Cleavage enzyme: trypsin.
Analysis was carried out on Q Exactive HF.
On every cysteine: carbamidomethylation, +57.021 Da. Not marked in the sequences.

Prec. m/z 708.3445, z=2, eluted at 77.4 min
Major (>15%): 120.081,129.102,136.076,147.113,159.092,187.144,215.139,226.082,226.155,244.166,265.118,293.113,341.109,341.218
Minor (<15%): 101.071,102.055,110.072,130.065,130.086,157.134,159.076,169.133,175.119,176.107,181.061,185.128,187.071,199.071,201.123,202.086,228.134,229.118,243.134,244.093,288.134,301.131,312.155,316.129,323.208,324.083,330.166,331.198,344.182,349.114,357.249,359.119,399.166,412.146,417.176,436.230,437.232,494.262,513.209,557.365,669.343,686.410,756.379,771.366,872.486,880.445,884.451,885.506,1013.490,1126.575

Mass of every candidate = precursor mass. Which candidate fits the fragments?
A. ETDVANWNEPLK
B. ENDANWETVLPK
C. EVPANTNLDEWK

B fits best. Matched b and y ions: 2 for A, 8 for B and 2 for C.

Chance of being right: 0.99
Peak assignments: 102.06 (a(1)); 129.10 (y(1)-18); 130.09 (y(1)-17); 147.11 (y(1)); 159.09 (immonium W); 226.08 (b(2)-18); 226.16 (y(2)-18); 244.09 (b(2)); 244.17 (y(2)); 312.16 (internal ETV-18); 330.17 (internal ETV); 341.11 (b(3)-18); 357.25 (y(3)); 359.12 (b(3)); 399.17 (internal WET-18); 412.15 (b(4)-18); 417.18 (internal WET); 557.37 (y(5)); 686.41 (y(6)); 872.49 (y(7))